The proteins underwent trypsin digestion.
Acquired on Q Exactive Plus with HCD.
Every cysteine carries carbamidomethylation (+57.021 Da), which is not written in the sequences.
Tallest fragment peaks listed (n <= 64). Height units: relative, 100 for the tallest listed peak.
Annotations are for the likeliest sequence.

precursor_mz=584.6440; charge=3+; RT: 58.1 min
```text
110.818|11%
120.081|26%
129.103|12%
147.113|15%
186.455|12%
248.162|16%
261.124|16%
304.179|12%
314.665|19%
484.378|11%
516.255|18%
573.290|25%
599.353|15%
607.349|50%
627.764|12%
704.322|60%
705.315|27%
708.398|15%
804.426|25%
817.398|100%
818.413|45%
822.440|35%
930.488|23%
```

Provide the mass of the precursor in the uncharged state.
1750.910 Da = 3 × (m/z − 1.00728).

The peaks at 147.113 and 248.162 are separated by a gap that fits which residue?
That is a gap of 101.049, so it matches threonine (T) (residue mass 101.048).

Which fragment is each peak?
ion	m/z
y1	147.113
y2	248.162
y5	607.349
y5 2+	304.179
y6	708.398
y7	822.440
b5	516.255
b7	704.322
b8	817.398
b9	930.488
b11 2+	573.290
y1-H2O	129.103
y7-H2O	804.426
internal PY	261.124

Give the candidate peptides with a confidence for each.
[-17.0265]-QGPLHGMLINTPYVTK, 99%

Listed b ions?
b5, b7, b8, b9 and b11.

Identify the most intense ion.
It is b8 at m/z 817.398: the first 8 residues (QGPLHGML), charge 1+.

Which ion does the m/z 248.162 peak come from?
The ion y2 gives the peak at m/z 248.162; it corresponds to the last 2 residues (TK), charge 1+.

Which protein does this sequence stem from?
Acetyl-CoA carboxylase 1 (ACACA, Q13085), residues 1565 to 1580.